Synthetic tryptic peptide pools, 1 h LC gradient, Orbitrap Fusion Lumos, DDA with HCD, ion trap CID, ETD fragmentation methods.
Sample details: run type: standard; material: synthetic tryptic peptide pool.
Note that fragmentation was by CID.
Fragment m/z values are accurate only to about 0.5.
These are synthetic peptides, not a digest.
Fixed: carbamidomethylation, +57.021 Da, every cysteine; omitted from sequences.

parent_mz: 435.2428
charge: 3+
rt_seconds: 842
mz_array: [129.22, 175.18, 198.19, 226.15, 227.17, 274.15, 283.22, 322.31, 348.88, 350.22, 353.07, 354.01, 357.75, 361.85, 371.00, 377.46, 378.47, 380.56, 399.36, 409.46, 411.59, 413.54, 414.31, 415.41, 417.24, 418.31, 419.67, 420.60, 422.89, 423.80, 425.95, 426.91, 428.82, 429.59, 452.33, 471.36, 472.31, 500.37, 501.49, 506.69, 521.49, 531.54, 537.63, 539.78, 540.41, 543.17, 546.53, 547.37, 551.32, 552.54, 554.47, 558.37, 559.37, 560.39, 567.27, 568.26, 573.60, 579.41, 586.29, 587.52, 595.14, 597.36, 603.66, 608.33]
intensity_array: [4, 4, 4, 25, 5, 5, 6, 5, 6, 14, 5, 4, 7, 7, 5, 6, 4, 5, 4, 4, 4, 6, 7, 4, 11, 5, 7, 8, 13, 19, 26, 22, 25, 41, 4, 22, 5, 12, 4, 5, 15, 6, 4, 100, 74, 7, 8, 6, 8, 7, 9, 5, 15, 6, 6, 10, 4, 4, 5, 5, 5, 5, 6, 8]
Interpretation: QPPEVGPQPARK
Match confidence: probable
Chemical formula: C57H94N18O17; Theoretical neutral mass: 1302.7044 Da; Precursor mass error: +1.6 ppm; Matched intensity: 32%; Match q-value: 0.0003; Precursor neutral mass: 1302.707 Da; Stretches of unproven order: Q1-P2, P3-E4, P7-Q8, P9-K12
Matched peaks: 198.19 a2, 226.15 b2, 417.24 b8 2+, 429.59 precursor-H2O 3+, 452.33 b4, 471.36 y4, 472.31 y4 isotope, 539.78 y10 2+, 551.32 b5, 608.33 b6